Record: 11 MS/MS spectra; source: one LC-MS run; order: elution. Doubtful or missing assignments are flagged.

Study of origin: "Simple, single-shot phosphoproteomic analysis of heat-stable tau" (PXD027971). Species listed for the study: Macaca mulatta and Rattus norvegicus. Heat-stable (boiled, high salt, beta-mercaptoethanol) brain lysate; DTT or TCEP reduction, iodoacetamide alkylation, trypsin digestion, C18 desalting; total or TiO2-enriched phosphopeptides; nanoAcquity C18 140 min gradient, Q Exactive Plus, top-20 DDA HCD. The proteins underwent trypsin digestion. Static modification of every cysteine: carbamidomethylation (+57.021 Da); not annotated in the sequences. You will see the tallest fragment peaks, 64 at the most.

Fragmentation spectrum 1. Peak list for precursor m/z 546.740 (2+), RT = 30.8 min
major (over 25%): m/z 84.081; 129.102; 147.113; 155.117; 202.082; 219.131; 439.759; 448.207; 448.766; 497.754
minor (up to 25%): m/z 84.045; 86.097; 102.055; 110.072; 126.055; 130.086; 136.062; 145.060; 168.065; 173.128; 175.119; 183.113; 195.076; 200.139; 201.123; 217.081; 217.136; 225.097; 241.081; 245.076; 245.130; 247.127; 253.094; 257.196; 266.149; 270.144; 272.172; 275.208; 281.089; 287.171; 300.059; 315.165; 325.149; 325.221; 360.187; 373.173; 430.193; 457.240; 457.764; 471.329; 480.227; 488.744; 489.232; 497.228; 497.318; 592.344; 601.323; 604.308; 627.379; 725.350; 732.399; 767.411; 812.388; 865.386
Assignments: 147.113: y1, 275.208: y2, 471.329: y4, 725.350: y6, 812.388: y7, 281.089: b2, 129.102: y1-H2O, 130.086: y1-NH3, 257.196: y2-H2O, 627.379: y6-H3PO4, 183.113: b2-H3PO4, 270.144: b3-H3PO4, 253.094: a2, 497.754: prec-H3PO4++, 325.221: internal-PVK, 84.081: imm(K-NH3), 86.097: imm(L/I)
ID: S(+79.97)LSSS(+79.97)PVKK (0.55); S(+79.97)LSS(+79.97)SPVKK (0.40)
Too few site-determining ions to place the modification firmly.
Precursor neutral mass: 1091.465 Da

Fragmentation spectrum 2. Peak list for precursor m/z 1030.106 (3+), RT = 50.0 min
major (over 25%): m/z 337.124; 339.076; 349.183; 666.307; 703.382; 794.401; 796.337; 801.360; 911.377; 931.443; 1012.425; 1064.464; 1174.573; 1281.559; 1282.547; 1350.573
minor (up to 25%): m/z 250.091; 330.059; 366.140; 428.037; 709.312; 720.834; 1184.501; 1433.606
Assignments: 349.183: y3, 709.312: y7, 796.337: y8, 911.377: y9, 1012.425: y10, 1184.501: y12, 1281.559: y13, 666.307: b6, 794.401: b7, 1350.573: y14-H3PO4, 1174.573: b11-H3PO4
ID: (-17.03)-QEKPAEKPAET(+79.97)PVATS(+79.97)PTATDSTSGDSSR (0.75); (-17.03)-QEKPAEKPAETPVAT(+79.97)S(+79.97)PTATDSTSGDSSR (0.10)
Too few site-determining ions to place the modification firmly.
Precursor neutral mass: 3087.296 Da

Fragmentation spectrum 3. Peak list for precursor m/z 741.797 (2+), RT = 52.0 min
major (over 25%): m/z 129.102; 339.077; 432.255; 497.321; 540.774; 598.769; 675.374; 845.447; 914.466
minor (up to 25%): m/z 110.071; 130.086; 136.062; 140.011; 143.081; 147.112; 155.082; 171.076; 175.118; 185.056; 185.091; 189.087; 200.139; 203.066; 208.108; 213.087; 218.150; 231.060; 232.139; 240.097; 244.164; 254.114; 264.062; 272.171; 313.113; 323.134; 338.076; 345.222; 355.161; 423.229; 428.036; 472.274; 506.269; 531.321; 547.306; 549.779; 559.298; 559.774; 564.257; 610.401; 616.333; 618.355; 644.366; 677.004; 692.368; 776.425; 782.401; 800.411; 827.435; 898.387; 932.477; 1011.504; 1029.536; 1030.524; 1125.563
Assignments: 175.118: y1, 232.139: y2, 345.222: y3, 432.255: y4, 531.321: y5, 618.355: y6, 675.374: y7, 776.425: y8, 564.257: y11++, 189.087: b2, 845.447: y9-H3PO4, 423.229: y9-H3PO4++, 932.477: y10-H3PO4, 1029.536: y11-H3PO4, 598.769: y12-H3PO4++, 171.076: b2-H2O, 338.076: b3-H2O, 355.161: b4-H3PO4
ID: TSS(+79.97)PSS(+79.97)TGSVSLGR (0.90); TSS(+79.97)PS(+79.97)STGSVSLGR (0.05)
Too few site-determining ions to place the modification firmly.
Molecular formula: C52H93N17O29P2 | Precursor neutral mass: 1481.579 Da

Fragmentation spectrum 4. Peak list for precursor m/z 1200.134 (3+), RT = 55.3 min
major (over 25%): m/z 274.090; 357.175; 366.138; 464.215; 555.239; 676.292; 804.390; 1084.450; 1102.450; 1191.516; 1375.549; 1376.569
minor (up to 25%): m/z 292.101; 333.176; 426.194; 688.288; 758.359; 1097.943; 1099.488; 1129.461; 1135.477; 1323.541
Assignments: 333.176: y3, 464.215: y4, 676.292: y6, 804.390: y7, 1191.516: y10, 357.175: b3, 758.359: b7, 1099.488: b10, 688.288: y12-H3PO4++, 426.194: b4-H2O, 555.239: b5-H2O
ID: NLESEGKPEDEGS(+79.97)TEDEAKS(+79.97)DEEEKPDMEGK (0.45); NLESEGKPEDEGST(+79.97)EDEAKS(+79.97)DEEEKPDMEGK (0.20); NLESEGKPEDEGS(+79.97)T(+79.97)EDEAKSDEEEKPDMEGK (0.15)
Too few site-determining ions to place the modification firmly.
Precursor neutral mass: 3597.380 Da

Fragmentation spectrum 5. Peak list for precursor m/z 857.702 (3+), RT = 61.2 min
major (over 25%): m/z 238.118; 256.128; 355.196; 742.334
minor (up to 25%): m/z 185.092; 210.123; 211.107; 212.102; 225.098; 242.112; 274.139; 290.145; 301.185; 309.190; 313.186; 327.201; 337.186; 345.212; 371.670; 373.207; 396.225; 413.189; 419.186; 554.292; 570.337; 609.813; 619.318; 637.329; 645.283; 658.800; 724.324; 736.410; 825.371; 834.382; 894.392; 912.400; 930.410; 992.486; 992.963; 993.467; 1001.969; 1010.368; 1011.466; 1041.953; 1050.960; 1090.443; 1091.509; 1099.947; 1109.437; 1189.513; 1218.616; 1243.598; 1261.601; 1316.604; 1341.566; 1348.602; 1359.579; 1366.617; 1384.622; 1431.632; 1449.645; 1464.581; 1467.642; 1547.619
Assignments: 290.145: y2, 419.186: y3, 645.283: y5, 742.334: y6, 371.670: y6++, 1010.368: y8, 1109.437: y9, 1464.581: y12, 1099.947: y19++, 274.139: b3, 373.207: b4, 724.324: y6-H2O, 825.371: y7-H3PO4, 413.189: y7-H3PO4++, 912.400: y8-H3PO4, 1011.466: y9-H3PO4, 1366.617: y12-H3PO4, 1547.619: y13-H3PO4, 930.410: y16-H3PO4++, 1050.960: y19-H3PO4++, 256.128: b3-H2O, 355.196: b4-H2O, 658.800: b13-NH3++, 345.212: a4, 185.092: internal-SP, 242.112: internal-PGS, 313.186: internal-PSK, 554.292: internal-PGSPSK
ID: ATTVPGSPSKT(+79.97)PEEVST(+79.97)PPEEDR (0.50); ATTVPGS(+79.97)PSKTPEEVST(+79.97)PPEEDR (0.25); ATTVPGSPS(+79.97)KTPEEVST(+79.97)PPEEDR (0.20)
Too few site-determining ions to place the modification firmly.
Precursor neutral mass: 2570.084 Da

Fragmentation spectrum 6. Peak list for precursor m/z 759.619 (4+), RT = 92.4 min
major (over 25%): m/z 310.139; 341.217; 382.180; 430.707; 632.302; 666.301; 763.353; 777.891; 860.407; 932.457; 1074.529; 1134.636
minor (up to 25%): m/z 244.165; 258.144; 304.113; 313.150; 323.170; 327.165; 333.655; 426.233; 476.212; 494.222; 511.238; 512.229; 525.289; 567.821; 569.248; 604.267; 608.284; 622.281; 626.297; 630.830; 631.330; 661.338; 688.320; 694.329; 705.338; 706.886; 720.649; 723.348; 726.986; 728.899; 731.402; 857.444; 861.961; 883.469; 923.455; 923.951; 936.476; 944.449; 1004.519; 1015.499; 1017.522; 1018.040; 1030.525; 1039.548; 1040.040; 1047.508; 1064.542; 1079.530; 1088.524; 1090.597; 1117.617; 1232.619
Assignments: 512.229: y4, 569.248: y5, 666.301: y6, 333.655: y6++, 763.353: y7, 382.180: y7++, 860.407: y8, 430.707: y8++, 1030.525: b9, 1232.619: b11, 777.891: b14++, 932.457: b17++, 1088.524: b20++, 1134.636: b11-H3PO4, 567.821: b11-H3PO4++, 728.899: b14-H3PO4++, 883.469: b17-H3PO4++, 923.455: b17-H2O++, 923.951: b17-NH3++, 1015.499: b19-H2O++, 1039.548: b20-H3PO4++, 1079.530: b20-H2O++, 310.139: internal-PPD, 313.150: internal-PSQ, 323.170: internal-PPQ, 494.222: internal-PPDPS, 608.284: internal-PPGPMQ, 622.281: internal-PPDPSQ, 632.302: internal-PPQPPD
ID: RRATLGPT(+79.97)PTTPPQPPDPSQPPPGPMQH (0.65); RRATLGPTPTT(+79.97)PPQPPDPSQPPPGPMQH (0.10); RRAT(+79.97)LGPTPTTPPQPPDPSQPPPGPMQH (0.05); RRATLGPTPT(+79.97)TPPQPPDPSQPPPGPMQH (0.05)
Too few site-determining ions to place the modification firmly.
Precursor neutral mass: 3034.447 Da

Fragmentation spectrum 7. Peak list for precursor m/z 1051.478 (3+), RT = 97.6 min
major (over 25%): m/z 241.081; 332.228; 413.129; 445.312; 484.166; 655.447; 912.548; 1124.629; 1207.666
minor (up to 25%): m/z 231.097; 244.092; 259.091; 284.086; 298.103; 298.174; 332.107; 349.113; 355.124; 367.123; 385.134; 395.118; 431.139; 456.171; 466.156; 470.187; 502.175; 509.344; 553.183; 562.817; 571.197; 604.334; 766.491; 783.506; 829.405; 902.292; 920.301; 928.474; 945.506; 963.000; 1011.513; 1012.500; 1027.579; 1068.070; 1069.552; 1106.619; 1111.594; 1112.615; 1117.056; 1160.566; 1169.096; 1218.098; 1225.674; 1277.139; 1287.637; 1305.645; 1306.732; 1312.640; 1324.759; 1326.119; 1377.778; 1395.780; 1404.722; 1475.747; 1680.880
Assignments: 332.228: y3, 445.312: y4, 655.447: y6, 783.506: y7, 912.548: y8, 1027.579: y9, 1124.629: y10, 562.817: y10++, 1305.645: y11, 1475.747: y13, 1117.056: y21++, 1160.566: y22++, 1326.119: y25++, 259.091: b2, 431.139: b4, 502.175: b5, 920.301: b9, 1106.619: y10-H2O, 1207.666: y11-H3PO4, 1287.637: y11-H2O, 604.334: y11-H3PO4++, 1306.732: y12-H3PO4, 1377.778: y13-H3PO4, 963.000: y19-H3PO4++, 1068.070: y21-H3PO4++, 1169.096: y23-H3PO4++, 1277.139: y25-H3PO4++, 1312.640: y26-H3PO4++, 241.081: b2-H2O, 298.103: b3-H2O, 413.129: b4-H2O, 484.166: b5-H2O, 571.197: b6-H2O, 902.292: b9-H2O, 231.097: a2, 244.092: internal-GDA, 298.174: internal-SPL, 332.107: internal-SED, 470.187: internal-PDEQ, 509.344: internal-PILGK
ID: EEGDASEDSPLSSASSQAVT(+79.97)PDEQPILGKK (0.99)
Molecular formula: C127H207N34O57P | Precursor neutral mass: 3151.412 Da

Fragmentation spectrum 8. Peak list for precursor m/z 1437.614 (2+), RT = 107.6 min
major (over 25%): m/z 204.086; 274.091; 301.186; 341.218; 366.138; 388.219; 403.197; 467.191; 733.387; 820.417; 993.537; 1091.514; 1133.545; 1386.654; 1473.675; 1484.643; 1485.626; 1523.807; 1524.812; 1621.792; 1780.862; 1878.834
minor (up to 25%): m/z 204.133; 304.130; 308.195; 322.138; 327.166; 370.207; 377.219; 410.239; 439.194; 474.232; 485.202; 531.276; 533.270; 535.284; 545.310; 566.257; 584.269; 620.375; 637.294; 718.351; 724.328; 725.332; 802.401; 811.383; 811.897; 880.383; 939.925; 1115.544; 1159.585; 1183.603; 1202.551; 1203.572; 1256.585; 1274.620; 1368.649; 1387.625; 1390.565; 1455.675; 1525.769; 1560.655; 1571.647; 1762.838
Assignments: 204.133: y2, 301.186: y3, 388.219: y4, 535.284: y5, 733.387: y7, 820.417: y8, 1133.545: y11, 1571.647: y15, 1878.834: y18, 939.925: y18++, 322.138: b3, 485.202: b4, 584.269: b5, 370.207: y4-H2O, 802.401: y8-H2O, 1115.544: y11-H2O, 1202.551: y12-H3PO4, 1386.654: y14-H3PO4, 1473.675: y15-H3PO4, 1780.862: y18-H3PO4, 304.130: b3-H2O, 467.191: b4-H2O, 566.257: b5-H2O, 637.294: b6-H2O, 724.328: b7-H2O, 308.195: internal-PPL
ID: AYSYVASSS(+79.97)PPLSPSS(+79.97)PSESPTFSPGK (0.55); AYSYVAS(+79.97)SSPPLSPSS(+79.97)PSESPTFSPGK (0.20); AYSYVASS(+79.97)SPPLSPSS(+79.97)PSESPTFSPGK (0.15)
Too few site-determining ions to place the modification firmly.
Precursor neutral mass: 2873.213 Da

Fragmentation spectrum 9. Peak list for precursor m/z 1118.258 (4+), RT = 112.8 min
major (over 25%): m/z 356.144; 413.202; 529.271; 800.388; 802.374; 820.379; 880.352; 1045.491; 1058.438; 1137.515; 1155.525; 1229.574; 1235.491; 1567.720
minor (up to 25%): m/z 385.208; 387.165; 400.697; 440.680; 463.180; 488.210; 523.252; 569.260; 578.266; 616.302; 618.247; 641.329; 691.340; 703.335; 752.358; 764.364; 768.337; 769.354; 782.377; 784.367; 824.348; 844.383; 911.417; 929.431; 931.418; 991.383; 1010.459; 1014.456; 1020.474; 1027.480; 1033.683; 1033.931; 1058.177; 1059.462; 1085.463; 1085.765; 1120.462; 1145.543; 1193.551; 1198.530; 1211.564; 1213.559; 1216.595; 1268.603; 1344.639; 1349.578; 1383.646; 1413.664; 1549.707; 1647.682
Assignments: 529.271: y4, 616.302: y5, 703.335: y6, 800.388: y7, 400.697: y7++, 929.431: y8, 1155.525: y10, 578.266: y10++, 1268.603: y11, 1383.646: y12, 1567.720: y14, 784.367: y14++, 691.340: b6, 820.379: b7, 1045.491: b9, 523.252: b9++, 1229.574: b11, 782.377: y7-H2O, 911.417: y8-H2O, 1137.515: y10-H2O, 569.260: y10-H2O++, 1549.707: y14-H2O, 387.165: b3-H2O, 488.210: b4-H2O, 802.374: b7-H2O, 1027.480: b9-H2O, 1211.564: b11-H2O, 356.144: internal-PEE, 413.202: internal-PSDL, 463.180: internal-YPSD
ID: EFQTGKEPQPSPPAQETGYS(+79.97)TLAQSYPSDLPEEPSSPQER (0.25); EFQTGKEPQPSPPAQET(+79.97)GYSTLAQSYPSDLPEEPSSPQER (0.15); EFQTGKEPQPSPPAQETGYSTLAQS(+79.97)YPSDLPEEPSSPQER (0.10); EFQTGKEPQPSPPAQETGYST(+79.97)LAQSYPSDLPEEPSSPQER (0.10)
Too few site-determining ions to place the modification firmly.
Precursor neutral mass: 4469.003 Da

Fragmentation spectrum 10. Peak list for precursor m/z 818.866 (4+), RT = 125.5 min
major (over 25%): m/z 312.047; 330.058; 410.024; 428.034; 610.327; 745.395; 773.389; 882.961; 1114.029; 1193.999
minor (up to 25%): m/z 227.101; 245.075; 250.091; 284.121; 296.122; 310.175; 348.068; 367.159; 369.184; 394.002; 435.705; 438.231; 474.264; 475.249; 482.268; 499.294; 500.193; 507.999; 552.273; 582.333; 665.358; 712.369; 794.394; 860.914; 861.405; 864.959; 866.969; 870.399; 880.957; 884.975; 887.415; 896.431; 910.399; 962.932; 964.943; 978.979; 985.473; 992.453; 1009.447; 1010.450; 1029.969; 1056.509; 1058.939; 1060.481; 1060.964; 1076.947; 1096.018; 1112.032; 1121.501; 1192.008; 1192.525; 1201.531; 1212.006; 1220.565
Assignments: 310.175: y2, 438.231: y4, 552.273: y5, 665.358: y6, 794.394: y7, 369.184: b3, 482.268: b4, 610.327: b5, 773.389: b6, 985.473: b8, 1056.509: b9, 992.453: y9-H3PO4, 1121.501: y10-H3PO4, 1220.565: y11-H3PO4, 887.415: y16-H3PO4++, 1009.447: y18-H3PO4++, 1201.531: y22-H3PO4++, 582.333: a5, 745.395: a6, 284.121: internal-PDA, 500.193: internal-PDATD
ID: RPDIQYPDATDEDITSHVES(+79.97)EELNGAYK (0.85); RPDIQYPDATDEDITS(+79.97)HVESEELNGAYK (0.10)
Too few site-determining ions to place the modification firmly.
Molecular formula: C136H207N36O56P | Precursor neutral mass: 3271.435 Da

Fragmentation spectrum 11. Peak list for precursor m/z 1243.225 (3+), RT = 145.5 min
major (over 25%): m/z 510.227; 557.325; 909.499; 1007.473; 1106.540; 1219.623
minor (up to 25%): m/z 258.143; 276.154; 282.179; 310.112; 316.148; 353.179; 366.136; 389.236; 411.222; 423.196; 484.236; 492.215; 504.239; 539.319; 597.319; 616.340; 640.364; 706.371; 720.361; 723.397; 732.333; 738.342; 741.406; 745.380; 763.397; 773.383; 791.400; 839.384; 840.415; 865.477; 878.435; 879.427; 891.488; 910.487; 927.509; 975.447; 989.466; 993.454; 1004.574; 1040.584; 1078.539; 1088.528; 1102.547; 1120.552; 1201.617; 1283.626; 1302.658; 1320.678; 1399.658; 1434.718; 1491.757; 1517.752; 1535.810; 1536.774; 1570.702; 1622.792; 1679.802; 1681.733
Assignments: 276.154: y2, 389.236: y3, 557.325: y5, 738.342: y6, 839.384: y7, 1007.473: y9, 504.239: y9++, 1120.552: y10, 1283.626: y11, 1570.702: y14, 310.112: b3, 423.196: b4, 510.227: b5, 720.361: b7, 791.400: b8, 878.435: b9, 993.454: b10, 1106.540: b11, 1219.623: b12, 1320.678: b13, 1434.718: b14, 1622.792: b16, 1679.802: b17, 840.415: b17++, 258.143: y2-H2O, 539.319: y5-H2O, 640.364: y6-H3PO4, 741.406: y7-H3PO4, 909.499: y9-H3PO4, 989.466: y9-H2O, 1102.547: y10-H2O, 1681.733: y15-H2O, 492.215: b5-H2O, 773.383: b8-H2O, 975.447: b10-H2O, 1088.528: b11-H2O, 1201.617: b12-H2O, 1302.658: b13-H2O, 1517.752: b15-H2O, 1078.539: a11, 282.179: internal-PLA, 316.148: internal-DLS, 411.222: internal-PALE, 484.236: internal-PLASD, 597.319: internal-PLASDI
ID: GHDLSPLASDILTNTSGSM(+15.99)DEGDDYLPATT(+79.97)PALEK (0.98)
Molecular formula: C154H244N39O64PS | Precursor neutral mass: 3726.653 Da